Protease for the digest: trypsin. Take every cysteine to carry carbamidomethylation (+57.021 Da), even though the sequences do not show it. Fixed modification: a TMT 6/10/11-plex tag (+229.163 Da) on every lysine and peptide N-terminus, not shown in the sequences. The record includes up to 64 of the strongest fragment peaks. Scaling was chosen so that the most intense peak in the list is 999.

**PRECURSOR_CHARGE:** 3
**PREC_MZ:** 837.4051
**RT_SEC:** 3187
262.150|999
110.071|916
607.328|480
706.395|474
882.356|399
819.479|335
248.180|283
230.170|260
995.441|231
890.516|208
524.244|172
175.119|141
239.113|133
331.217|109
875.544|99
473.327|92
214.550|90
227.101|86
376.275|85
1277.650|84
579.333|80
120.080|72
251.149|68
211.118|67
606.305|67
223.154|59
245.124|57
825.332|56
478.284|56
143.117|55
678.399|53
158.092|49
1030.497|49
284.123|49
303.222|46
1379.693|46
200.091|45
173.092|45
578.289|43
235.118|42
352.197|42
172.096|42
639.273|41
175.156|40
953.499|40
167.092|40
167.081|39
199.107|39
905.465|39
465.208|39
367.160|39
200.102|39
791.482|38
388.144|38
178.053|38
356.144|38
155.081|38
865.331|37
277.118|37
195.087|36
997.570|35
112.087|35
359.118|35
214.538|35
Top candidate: TFEVLATNGDTHLGGEDFDSR, confident, 99%
Molecular formula: C105[13C]4H165N28[15N]O39 | Calculated mass: 2509.1924 Da | Explained intensity: 78% | Cleavages seen: 14 of 20 | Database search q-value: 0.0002 | Measured neutral mass: 2509.193 Da | Order not fixed by the main ion series: T7-D10, T11-H12, G15-E16, F18-D19
Annotated peaks: {"y2": 262.15, "imm(H)": 110.07, "b3": 607.33, "b4": 706.40, "y8": 882.36, "b5": 819.48, "cleaved tag": 230.17, "y9": 995.44, "b6": 890.52, "y4": 524.24, "y1": 175.12, "internal-TH": 239.11, "b1": 331.22, "b10": 1277.65, "a3": 579.33, "imm(F)": 120.08, "internal-HL": 251.15, "internal-TH-CO": 211.12, "internal-HL-CO": 223.15, "y2-NH3": 245.12, "y7": 825.33, "b2": 478.28, "a4": 678.40, "y1-NH3": 158.09, "a1": 303.22, "internal-AT": 173.09, "internal-THL": 352.20, "y5": 639.27, "a5": 791.48, "internal-TNGD": 388.14, "internal-AT-H2O": 155.08, "y8-NH3": 865.33, "internal-FE": 277.12, "imm(R-NH3)": 112.09, "internal-GGED": 359.12}